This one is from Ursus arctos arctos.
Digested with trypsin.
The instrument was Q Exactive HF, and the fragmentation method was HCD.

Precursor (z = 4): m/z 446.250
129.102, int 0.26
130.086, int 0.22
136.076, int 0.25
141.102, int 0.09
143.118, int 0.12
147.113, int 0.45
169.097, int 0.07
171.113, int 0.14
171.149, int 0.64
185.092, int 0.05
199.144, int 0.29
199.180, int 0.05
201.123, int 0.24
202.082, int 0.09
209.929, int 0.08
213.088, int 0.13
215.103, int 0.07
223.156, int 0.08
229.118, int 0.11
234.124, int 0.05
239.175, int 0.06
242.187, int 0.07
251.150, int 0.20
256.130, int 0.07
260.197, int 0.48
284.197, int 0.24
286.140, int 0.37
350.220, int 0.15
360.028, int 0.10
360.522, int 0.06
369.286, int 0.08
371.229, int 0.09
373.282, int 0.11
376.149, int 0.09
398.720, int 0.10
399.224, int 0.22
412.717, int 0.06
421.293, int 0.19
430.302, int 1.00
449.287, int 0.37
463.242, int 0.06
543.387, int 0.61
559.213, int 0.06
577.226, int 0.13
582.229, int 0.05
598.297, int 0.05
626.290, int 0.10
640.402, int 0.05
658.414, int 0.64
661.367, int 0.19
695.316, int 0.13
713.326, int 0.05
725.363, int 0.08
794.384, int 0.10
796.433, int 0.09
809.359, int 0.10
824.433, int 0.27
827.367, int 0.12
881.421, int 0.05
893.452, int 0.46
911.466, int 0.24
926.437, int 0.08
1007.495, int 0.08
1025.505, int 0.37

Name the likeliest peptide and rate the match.
VVLHPDYSNVDIGLIK, 0.99

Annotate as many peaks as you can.
y1 at 147.11 | y2 at 260.20 | y3 at 373.28 | y4 at 430.30 | y5 at 543.39 | y6 at 658.41 | b2 at 199.14 | b4 at 449.29 | b6 at 661.37 | b7 at 824.43 | b7^2+ at 412.72 | b8 at 911.47 | b9 at 1025.51 | y1-18 at 129.10 | y1-17 at 130.09 | y2-18 at 242.19 | y6-18 at 640.40 | b8-18 at 893.45 | b9-18 at 1007.50 | a2 at 171.15 | a4 at 421.29 | a7 at 796.43 | int. IG-28 at 143.12 | int. IG at 171.11 | int. PD-28 at 185.09 | int. DI-28 at 201.12 | int. SN at 202.08 | int. PD at 213.09 | int. VD at 215.10 | int. LH-28 at 223.16 | int. DI at 229.12 | int. LH at 251.15 | int. IGL at 284.20 | int. DIG at 286.14 | int. VLH at 350.22 | int. PDY at 376.15 | int. DIGL at 399.22 | int. PDYSN at 577.23 | Imm-Y at 136.08

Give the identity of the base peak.
Identity of m/z 430.302: y4 - the last 4 residues (GLIK), charge 1+.

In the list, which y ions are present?
y1, y2, y3, y4, y5 and y6.

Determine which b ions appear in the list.
b2, b4, b6, b7, b8 and b9.